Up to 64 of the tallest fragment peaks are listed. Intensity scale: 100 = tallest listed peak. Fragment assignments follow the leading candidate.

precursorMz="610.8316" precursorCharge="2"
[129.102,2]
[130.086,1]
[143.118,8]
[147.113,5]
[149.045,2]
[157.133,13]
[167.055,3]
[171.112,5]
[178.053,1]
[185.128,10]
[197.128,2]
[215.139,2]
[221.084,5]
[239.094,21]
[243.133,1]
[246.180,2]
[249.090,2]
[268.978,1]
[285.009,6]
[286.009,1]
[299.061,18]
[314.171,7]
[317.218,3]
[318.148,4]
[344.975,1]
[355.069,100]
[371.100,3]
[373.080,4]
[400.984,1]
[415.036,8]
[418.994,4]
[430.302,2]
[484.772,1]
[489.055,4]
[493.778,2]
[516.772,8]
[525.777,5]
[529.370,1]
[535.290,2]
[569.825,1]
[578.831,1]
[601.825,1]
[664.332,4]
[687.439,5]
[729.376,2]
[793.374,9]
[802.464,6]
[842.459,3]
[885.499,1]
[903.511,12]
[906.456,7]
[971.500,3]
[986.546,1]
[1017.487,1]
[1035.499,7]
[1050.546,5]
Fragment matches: 147.11 -> y1 +K; 246.18 -> y2 +V; 317.22 -> y3 +A; 430.30 -> y4 +I; 529.37 -> y5 +V; 687.44 -> y7 +GT; 802.46 -> y8 +D; 903.51 -> y9 +T; 1050.55 -> y10 +M[+15.9949]; 525.78 -> y10^2+; 171.11 -> b2 +GI; 318.15 -> b3 +M[+15.9949]; 129.10 -> y1-18; 130.09 -> y1-17; 885.50 -> y9-18; 986.55 -> y10-64; 493.78 -> y10-64^2+; 516.77 -> y10-18^2+; 143.12 -> a2; 578.83 -> prec-64^2+; 601.83 -> prec-18^2+
Top candidate: GIM[+15.9949]TDGTVIAVK
Confidence: 0.99
Chemical formula: C52H93N13O18S; Error: +0.3 ppm; Share of listed intensity explained: 24%; Bonds covered: 9 of 11; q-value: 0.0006; Measured neutral mass: 1219.649 Da; Order not shown by the fragments: G1-I2, G6-T7

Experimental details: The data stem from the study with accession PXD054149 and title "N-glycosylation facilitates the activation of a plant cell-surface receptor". The sample was sourced from Arabidopsis thaliana. Recorded for this sample: material: seedlings, MIK2-HA gel band; genotype: 35S::MIK2-HA overexpression; time: 2 weeks; medium: 1/2 MS plates; extract: anti-HA immunoprecipitation, in-gel trypsin digest. Cleaved with trypsin. Mass spectrometer Orbitrap Fusion Lumos, fragmentation HCD.